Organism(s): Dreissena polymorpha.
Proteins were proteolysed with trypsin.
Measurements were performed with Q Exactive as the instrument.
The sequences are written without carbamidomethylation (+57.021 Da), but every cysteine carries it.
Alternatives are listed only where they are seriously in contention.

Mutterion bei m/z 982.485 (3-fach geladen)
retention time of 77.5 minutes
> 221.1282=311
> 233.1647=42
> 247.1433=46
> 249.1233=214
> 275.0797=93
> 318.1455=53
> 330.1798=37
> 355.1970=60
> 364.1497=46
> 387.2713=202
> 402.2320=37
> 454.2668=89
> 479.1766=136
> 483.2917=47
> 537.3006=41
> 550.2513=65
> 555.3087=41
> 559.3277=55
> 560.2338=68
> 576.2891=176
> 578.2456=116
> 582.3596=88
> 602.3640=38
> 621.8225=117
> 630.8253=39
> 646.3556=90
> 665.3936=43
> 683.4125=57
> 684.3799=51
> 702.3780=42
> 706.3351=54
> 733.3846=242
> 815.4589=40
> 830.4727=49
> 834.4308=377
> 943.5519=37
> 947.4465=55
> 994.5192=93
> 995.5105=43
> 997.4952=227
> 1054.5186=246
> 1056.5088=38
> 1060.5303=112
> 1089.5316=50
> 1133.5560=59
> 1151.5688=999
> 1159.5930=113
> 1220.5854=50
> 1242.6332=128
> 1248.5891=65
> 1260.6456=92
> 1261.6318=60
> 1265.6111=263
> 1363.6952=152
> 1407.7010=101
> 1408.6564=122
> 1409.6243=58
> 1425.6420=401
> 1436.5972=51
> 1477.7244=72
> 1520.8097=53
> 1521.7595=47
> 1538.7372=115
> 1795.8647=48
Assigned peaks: y3 +LVR at 387.27, y6 +SGD at 646.36, y7 +S at 733.38, y8 +T at 834.43, y9 +Y at 997.50, y10 +G at 1054.52, y11 +P at 1151.57, y11^2 at 576.29, y12 +N at 1265.61, y13 +C at 1425.64, y14 +I at 1538.74, b2 +TF at 249.12, b3 +D at 364.15, b4 +D at 479.18, b5 +V at 578.25, b6 +K at 706.34, b9 +PGS at 947.45, b10 +I at 1060.53, b11 +V at 1159.59, b12 +T at 1260.65, b12^2 at 630.83, b14 +FI at 1520.81, b19^2 at 1056.51, y11-18 at 1133.56, y12-17 at 1248.59, b5-18 at 560.23, b12-18 at 1242.63, b12-18^2 at 621.82, a2 at 221.13, a5 at 550.25, int(CN) at 275.08, int(PGY) at 318.15, int(PGSI) at 355.20, int(PGSIV) at 454.27
Hits:
* TFDDVKPGSIVTFICNPGYTSSGDLVR - confident
Elemental formula: C130H201N33O43S; Theoretical neutral mass: 2944.4277 Da; Bond coverage: 19 of 26; Neutral mass: 2944.433 Da; Order not shown by the fragments: T1-F2, P7-S9, S22-D24, L25-R27